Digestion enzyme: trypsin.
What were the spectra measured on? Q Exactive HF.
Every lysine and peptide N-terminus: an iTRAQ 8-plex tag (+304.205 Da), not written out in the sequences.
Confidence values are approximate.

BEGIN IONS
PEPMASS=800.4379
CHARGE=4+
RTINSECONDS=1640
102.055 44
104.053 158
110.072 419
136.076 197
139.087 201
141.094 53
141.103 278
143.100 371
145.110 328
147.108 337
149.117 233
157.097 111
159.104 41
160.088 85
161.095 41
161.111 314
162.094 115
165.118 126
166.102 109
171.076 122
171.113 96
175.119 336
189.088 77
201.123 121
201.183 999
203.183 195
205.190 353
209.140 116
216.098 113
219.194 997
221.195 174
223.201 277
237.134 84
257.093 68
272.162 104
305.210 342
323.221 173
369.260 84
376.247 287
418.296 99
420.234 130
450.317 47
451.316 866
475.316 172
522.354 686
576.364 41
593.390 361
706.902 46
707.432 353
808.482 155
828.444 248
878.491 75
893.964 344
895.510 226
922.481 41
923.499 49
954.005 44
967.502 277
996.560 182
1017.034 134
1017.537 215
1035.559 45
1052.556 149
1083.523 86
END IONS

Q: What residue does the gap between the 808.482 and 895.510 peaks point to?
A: The gap is 87.028, which matches serine (S), residue mass 87.032.

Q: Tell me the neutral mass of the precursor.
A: 3197.722 Da, from (m/z − 1.00728) × 4.

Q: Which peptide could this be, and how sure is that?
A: AVTTGKMDENMFVAVTSTNAAK, probability 0.99

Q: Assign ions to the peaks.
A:
ion	m/z
y1	451.32
y2	522.35
y3	593.39
y4	707.43
y5	808.48
y6	895.51
y7	996.56
b1	376.25
b2	475.32
b3	576.36
b8++	706.90
b10++	828.44
b11++	893.96
b12++	967.50
b13++	1017.03
b14++	1052.56
y6-NH3	878.49
imm(E)	102.06
imm(M)	104.05
whole tag	305.21
b13++ iso1	1017.54

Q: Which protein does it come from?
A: Dihydropyrimidinase like 3 (A0A3Q1GHY4), residues 369 to 390.

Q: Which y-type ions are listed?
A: y1, y2, y3, y4, y5, y6 and y7.

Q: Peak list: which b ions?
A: b1, b2, b3, b8, b10, b11, b12, b13 and b14.